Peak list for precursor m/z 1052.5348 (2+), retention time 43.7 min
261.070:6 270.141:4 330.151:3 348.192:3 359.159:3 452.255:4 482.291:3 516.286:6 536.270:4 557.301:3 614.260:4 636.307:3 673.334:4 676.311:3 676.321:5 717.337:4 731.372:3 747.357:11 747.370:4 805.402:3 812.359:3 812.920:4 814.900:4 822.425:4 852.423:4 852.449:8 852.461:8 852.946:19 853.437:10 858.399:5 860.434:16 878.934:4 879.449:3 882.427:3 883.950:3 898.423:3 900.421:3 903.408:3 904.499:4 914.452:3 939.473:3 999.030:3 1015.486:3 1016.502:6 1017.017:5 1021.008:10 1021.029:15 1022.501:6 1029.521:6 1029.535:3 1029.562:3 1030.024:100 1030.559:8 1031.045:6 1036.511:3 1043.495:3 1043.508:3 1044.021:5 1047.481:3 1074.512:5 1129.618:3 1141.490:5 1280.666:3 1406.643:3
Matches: {"YLANPNSSQVGILAC[Carbamidomethyl]GVQGR": 0.90}
Calculated monoisotopic mass: 2103.0531 Da | Precursor error: +0.9 ppm | Intensity explained: 19% | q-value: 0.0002 | Source protein: Alanine dehydrogenase (NEF87_000649, A0ABY6HLI1) | Position in protein: 126-145 | Taxon: Candidatus Lokiarchaeum | Residues whose order the peaks leave open: Y1-L2, N4-N6, S7-Q9, G11-I12, G16-R20
Fragment annotation: 860.434 y8; 747.357 y7; 1030.559 y10; 516.286 y5; 1074.512 b10; 1044.021 precursor-17(2+); 676.321 y6; 812.920 y16-18(2+); 673.334 b6; 878.934 y17(2+); 914.452 y18(2+); 348.192 b3; 1043.508 precursor-18(2+); 1129.618 y11

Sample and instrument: Sample: Candidatus Lokiarchaeum ossiferum. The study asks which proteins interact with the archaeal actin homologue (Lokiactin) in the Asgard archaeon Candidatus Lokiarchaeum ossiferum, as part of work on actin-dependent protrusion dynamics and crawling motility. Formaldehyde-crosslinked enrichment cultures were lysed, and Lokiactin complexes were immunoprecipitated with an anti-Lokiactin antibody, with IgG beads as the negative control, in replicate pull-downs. Sample conditions: material: formaldehyde-crosslinked cell lysate; treatment: IgG beads (control); extract: immunoprecipitation, on-bead digest. The peptides come from proteins digested with trypsin. Instrument | timsTOF HT.